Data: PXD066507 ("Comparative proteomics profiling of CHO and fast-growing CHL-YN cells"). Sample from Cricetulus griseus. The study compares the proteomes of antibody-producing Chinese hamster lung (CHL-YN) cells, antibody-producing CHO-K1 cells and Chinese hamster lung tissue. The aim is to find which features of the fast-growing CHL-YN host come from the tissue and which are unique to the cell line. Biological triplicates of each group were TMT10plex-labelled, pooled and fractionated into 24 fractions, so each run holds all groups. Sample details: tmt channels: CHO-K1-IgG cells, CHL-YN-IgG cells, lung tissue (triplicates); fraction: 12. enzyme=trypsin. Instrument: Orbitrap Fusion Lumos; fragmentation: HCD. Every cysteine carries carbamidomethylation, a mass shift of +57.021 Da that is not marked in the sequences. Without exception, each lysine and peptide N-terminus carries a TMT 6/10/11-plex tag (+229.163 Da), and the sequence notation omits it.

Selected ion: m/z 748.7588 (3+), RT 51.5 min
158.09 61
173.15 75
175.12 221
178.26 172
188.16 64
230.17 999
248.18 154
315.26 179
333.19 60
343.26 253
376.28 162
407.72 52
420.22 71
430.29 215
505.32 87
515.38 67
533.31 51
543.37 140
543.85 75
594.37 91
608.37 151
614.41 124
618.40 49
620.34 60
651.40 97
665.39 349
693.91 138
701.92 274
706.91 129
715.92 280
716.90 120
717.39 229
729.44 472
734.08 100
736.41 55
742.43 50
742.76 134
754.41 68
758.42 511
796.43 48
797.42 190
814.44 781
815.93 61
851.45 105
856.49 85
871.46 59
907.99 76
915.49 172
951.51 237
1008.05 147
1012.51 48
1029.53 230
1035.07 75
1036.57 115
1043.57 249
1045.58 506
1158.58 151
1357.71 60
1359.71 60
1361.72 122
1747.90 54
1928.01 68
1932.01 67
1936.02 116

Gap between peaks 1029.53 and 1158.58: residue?
Spacing 129.05 -> glutamate (E), residue mass 129.04.

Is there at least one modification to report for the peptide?
No.

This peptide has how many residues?
Peptide length = 17 residues.

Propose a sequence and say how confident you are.
LSLADKENTPPSLSGTR
Estimated probability: 0.99

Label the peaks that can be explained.
intact tag at 230.17 | y8 at 814.44 | y12 2+ at 758.42 | b5 at 729.44 | b8 2+ at 665.39 | b9 2+ at 715.92 | b1 at 343.26 | y16 2+ at 951.51 | y10 at 1029.53 | y7 at 717.39 | y1 at 175.12 | b2 at 430.29 | y8-NH3 at 797.42 | a1 at 315.26 | y9 at 915.49 | b7 2+ at 608.37 | y11 at 1158.58 | b3 at 543.37 | precursor-H2O 3+ at 742.76 | b9-H2O 2+ at 706.91 | b4 at 614.41 | y14 2+ at 851.45 | b12 2+ at 856.49 | y15 2+ at 907.99 | b6 2+ at 543.85 | y4 at 420.22 | a3 at 515.38 | y13 2+ at 815.93 | y1-NH3 at 158.09 | y3 at 333.19 | y6 at 620.34 | y8 2+ at 407.72 | y5 at 533.31 | y8-H2O at 796.43 | y10-NH3 at 1012.51

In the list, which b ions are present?
b1, b2, b3, b4, b5, b6, b7, b8, b9 and b12.

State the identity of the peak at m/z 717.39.
The annotation at m/z 717.39 is y7, which stands for the last 7 residues (PSLSGTR), charge 1+.